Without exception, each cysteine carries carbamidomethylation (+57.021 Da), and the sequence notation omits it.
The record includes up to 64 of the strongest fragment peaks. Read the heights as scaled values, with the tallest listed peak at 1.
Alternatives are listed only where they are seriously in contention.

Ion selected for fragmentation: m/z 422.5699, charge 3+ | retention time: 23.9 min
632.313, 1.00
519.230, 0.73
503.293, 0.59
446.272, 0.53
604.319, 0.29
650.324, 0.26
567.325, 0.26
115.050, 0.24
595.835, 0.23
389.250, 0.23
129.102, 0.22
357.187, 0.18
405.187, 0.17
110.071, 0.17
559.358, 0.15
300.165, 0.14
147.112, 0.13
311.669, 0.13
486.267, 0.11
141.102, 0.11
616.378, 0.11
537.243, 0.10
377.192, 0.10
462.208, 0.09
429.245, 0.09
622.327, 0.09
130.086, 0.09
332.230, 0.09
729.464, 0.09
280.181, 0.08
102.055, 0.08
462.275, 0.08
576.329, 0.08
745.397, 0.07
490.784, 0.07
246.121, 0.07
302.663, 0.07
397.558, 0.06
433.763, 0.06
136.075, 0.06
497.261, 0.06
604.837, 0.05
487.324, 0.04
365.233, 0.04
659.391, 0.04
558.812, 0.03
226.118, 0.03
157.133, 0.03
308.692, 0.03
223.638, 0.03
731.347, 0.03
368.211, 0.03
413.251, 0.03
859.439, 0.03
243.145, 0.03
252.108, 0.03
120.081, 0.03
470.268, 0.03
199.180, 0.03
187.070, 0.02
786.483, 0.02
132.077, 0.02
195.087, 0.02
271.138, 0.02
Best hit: EGVHGGLINK(+114.04)K
Reliability: 99%
PTMs: a diglycine remnant of ubiquitin on K10 | Calculated monoisotopic mass: 1264.6888 Da | Mass error: -0.7 ppm | Intensity explained: 61% | Backbone bonds with an ion: 8 of 10 | Source protein: Profilin-1 (Pfn1, P62962) | Taxon: Mus musculus | Observed mass: 1264.688 Da | Residues the ladder does not order: E1-G2, H4-G5
Peak annotations: 102.055 -> a1, 110.071 -> imm. H, 115.050 -> int(GG), 129.102 -> y1-H2O, 130.086 -> y1-NH3, 147.112 -> y1, 187.070 -> b2, 195.087 -> int(HG), 252.108 -> int(HGG), 308.692 -> y4 2+, 357.187 -> int(NK(+114.04)), 365.233 -> y5 2+, 389.250 -> y2, 405.187 -> b4-H2O, 462.208 -> b5-H2O, 470.268 -> int(INK(+114.04)), 486.267 -> y3-NH3, 490.784 -> y8 2+, 503.293 -> y3, 519.230 -> b6-H2O, 537.243 -> b6, 616.378 -> y4, 622.327 -> a7, 632.313 -> b7-H2O, 650.324 -> b7, 729.464 -> y5, 745.397 -> b8-H2O, 786.483 -> y6, 859.439 -> b9-H2O

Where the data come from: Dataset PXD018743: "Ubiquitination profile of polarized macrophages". Species of origin: Mus musculus. Sample conditions: material: macrophages; treatment: lipopolysaccharide; extract: K-ε-GG ubiquitin remnant peptide enrichment. Proteins were subjected to digestion with trypsin. The fragmentation method was HCD, and the measurements were made on Q Exactive.